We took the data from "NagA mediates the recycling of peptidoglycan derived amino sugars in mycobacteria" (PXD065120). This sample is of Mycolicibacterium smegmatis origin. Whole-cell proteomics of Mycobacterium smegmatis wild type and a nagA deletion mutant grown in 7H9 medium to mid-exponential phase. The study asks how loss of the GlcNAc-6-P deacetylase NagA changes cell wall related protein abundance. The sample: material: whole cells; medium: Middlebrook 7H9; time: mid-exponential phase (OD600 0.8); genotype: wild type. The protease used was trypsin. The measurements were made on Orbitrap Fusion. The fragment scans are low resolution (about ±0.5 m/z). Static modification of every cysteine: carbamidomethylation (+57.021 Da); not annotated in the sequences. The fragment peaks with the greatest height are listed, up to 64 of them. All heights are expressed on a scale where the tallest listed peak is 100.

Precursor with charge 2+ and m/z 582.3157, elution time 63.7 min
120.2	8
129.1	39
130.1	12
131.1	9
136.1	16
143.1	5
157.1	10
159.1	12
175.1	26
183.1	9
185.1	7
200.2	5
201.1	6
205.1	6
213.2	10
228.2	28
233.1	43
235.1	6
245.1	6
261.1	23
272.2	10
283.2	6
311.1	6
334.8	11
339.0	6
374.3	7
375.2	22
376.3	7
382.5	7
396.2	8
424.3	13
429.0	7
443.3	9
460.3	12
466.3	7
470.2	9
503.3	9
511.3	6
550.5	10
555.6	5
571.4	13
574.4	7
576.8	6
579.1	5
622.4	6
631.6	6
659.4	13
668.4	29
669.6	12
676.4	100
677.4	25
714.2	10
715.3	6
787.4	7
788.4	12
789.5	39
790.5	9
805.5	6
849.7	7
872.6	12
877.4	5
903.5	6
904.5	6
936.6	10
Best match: GGIM[Oxidation]LPIYQR
ID confidence: 0.99
Calculated mass: 1162.6169 Da
Explained intensity: 40%
Cleavages seen: 5 of 9
Observed mass: 1162.617 Da
Order not fixed by the main ion series: G1-I3, P6-I7, Y8-Q9
Annotated peaks: [(175.1, "y1 +R"), (466.3, "y3 +YQ"), (676.4, "y5 +PI"), (789.5, "y6 +L"), (936.6, "y7 +M[Oxidation]"), (228.2, "b3 +GGI"), (375.2, "b4 +M[Oxidation]"), (157.1, "y1-H2O"), (659.4, "y5-NH3"), (470.2, "b5-H2O"), (200.2, "a3"), (136.1, "imm Y"), (376.3, "b4 M+1"), (677.4, "y5 M+1"), (790.5, "y6 M+1")]